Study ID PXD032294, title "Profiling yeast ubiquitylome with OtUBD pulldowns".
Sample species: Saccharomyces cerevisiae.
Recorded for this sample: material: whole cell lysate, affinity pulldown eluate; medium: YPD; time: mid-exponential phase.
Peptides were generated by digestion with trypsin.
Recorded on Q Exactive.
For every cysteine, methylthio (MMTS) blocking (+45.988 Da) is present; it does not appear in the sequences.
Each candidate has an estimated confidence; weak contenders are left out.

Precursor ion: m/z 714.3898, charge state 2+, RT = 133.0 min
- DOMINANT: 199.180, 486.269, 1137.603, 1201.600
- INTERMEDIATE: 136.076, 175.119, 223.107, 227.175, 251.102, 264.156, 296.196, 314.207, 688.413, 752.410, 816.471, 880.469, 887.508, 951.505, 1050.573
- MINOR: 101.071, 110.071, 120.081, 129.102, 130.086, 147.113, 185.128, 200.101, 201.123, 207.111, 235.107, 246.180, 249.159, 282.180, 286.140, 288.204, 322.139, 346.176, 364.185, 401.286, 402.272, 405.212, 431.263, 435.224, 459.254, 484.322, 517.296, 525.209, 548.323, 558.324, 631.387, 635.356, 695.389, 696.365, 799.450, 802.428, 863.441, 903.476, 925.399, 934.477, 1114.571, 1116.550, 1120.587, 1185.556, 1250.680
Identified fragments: y1 175.119, y2 288.204, y3 401.286, y4 548.323, y5 695.389, y6 752.410, y8 951.505, y9 1114.571, y10 1201.600, b2 227.175, b3 314.207, y4-CH4SO 484.322, y5-CH4SO 631.387, y6-CH4SO 688.413, y7-CH4SO 816.471, y8-CH4SO 887.508, y8-NH3 934.477, y9-CH4SO 1050.573, y10-CH4SO 1137.603, y11-CH4SO 1250.680, b3-H2O 296.196, a2 199.180, internal AQ 200.101, internal IS 201.123, internal YA-CO 207.111, internal SY-CO 223.107, internal YA 235.107, internal SY 251.102, internal SYA 322.139, internal ISY-H2O 346.176, internal ISY 364.185, internal ISYA 435.224, imm(Q) 101.071, imm(F) 120.081, imm(Y) 136.076
Suggested sequence: IISYAQGFM[+15.9949]LIR
Confidence: 99%
Modifications: oxidation on M9
Theoretical neutral mass: 1426.7643 Da
Precursor mass error: +0.6 ppm
Bond coverage: 9 of 11
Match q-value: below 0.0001
Observed mass: 1426.765 Da